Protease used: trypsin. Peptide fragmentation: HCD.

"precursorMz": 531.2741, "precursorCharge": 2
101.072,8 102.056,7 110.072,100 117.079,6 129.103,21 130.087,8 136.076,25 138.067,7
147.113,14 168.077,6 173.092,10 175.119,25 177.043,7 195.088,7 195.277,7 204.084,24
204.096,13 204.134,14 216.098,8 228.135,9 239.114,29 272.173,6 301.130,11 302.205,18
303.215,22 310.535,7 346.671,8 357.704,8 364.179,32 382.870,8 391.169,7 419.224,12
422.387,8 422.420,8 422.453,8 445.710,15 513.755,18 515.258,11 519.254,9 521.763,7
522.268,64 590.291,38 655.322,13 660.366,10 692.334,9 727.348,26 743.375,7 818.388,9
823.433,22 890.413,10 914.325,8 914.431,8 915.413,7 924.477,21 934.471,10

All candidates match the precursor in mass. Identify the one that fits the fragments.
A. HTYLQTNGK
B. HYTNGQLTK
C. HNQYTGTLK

Option A: HTYLQTNGK. For the b and y ions, the match counts are 8 for A, 4 for B and 2 for C.

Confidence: very strong, 99%
Labelled peaks:
m/z 101.072: imm Q
m/z 110.072: imm H
m/z 129.103: y1-H2O
m/z 130.087: y1-NH3
m/z 136.076: imm Y
m/z 147.113: y1
m/z 204.134: y2
m/z 216.098: int(TN)
m/z 239.114: b2
m/z 419.224: y4
m/z 515.258: b4
m/z 522.268: parent-H2O++
m/z 660.366: y6
m/z 823.433: y7
m/z 924.477: y8